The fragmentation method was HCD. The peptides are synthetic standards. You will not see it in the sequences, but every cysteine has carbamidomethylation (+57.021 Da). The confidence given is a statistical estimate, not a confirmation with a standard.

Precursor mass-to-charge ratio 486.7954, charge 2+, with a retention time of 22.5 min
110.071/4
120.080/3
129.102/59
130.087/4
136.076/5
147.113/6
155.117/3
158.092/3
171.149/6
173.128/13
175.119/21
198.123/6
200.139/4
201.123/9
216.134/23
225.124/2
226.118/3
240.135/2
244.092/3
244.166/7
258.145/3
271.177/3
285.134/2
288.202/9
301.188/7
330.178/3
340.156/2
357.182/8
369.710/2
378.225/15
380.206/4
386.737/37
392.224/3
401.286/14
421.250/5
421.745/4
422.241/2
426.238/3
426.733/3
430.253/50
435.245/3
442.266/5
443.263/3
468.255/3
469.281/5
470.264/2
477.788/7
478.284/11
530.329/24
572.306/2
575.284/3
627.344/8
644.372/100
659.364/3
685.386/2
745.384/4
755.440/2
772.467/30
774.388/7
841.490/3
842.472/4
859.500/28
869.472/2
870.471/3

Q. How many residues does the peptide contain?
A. Length: 8 residues.

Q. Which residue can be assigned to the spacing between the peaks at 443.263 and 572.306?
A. That is a gap of 129.043, so it matches glutamate (E) (residue mass 129.043).

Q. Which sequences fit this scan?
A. LSKNEILR
Probability correct: 0.99
Alternative assignments: nothing close

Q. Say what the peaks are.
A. 158.092 = y1-NH3 | 173.128 = a2 | 175.119 = y1 | 198.123 = internal SK-H2O | 201.123 = b2 | 216.134 = internal SK | 244.092 = internal NE | 271.177 = y2-NH3 | 288.202 = y2 | 330.178 = internal SKN | 378.225 = y6-NH3^2 | 386.737 = y6^2 | 401.286 = y3 | 421.250 = y7-H2O^2 | 426.238 = b4-NH3 | 430.253 = y7^2 | 443.263 = b4 | 470.264 = internal NEIL | 477.788 = p-H2O^2 | 478.284 = p-NH3^2 | 530.329 = y4 | 572.306 = b5 | 627.344 = y5-NH3 | 644.372 = y5 | 685.386 = b6 | 755.440 = y6-NH3 | 772.467 = y6 | 841.490 = y7-H2O | 842.472 = y7-NH3 | 859.500 = y7

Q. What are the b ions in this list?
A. b2, b4, b5 and b6.

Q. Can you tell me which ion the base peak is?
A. m/z 644.372 is y5: the last 5 residues (NEILR), charge 1+.

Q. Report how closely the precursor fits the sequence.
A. The calculated m/z is 486.7955, so the error is -0.1 ppm.

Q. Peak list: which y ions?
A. y1, y2, y3, y4, y5, y6 and y7.